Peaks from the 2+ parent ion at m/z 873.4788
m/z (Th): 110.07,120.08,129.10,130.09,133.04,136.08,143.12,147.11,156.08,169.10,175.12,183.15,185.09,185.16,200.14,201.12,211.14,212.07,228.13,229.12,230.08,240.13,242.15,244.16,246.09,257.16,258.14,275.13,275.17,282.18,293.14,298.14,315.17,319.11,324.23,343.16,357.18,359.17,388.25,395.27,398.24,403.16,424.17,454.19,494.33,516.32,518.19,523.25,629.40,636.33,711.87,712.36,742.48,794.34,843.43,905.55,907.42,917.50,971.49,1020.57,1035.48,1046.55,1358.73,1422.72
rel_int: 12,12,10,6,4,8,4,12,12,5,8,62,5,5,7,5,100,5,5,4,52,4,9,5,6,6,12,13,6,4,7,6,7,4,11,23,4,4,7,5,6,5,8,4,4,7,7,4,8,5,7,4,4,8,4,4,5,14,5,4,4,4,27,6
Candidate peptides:
1. PLLPSAM(ox)DYLLQIQK: 98%
Mods: oxidation on M7; Theoretical neutral mass: 1744.9433 Da; Precursor mass error: -0.2 ppm; Explained intensity: 52%; Source protein: DNA replication complex GINS protein PSF2 (LOC118266987, A0A2H1V7P2); Position in protein: 158-172; Protein's organism: Spodoptera frugiperda; Observed mass: 1744.943 Da; Order taken from the database: P1-L2, P4-M7
Peak assignments: y1 at 147.11; y2 at 275.17; y3 at 388.25; y4 at 516.32; y5 at 629.40; y6 at 742.48; y7 at 905.55; y8 at 1020.57; y12 at 1422.72; y12(2+) at 711.87; b2 at 211.14; b3 at 324.23; y1-18 at 129.10; y1-17 at 130.09; y2-18 at 257.16; y2-17 at 258.14; y12-64 at 1358.73; a2 at 183.15; internal-PS at 185.09; internal-LQ at 242.15; internal-PSAM(ox) at 403.16; internal-PSAM(ox)D at 518.19; immonium Y at 136.08

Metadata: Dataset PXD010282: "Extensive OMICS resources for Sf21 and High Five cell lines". The study covers Spodoptera frugiperda and Trichoplusia ni. Recorded for this sample: strain: Sf21; material: cells; extract: tryptic peptides, high pH reversed-phase prefractionated; method: MaxQuant Andromeda peak list, HCD FTMS. enzyme=trypsin. Processing: isotope clusters collapsed and converted to charge 1; other peaks left as measured.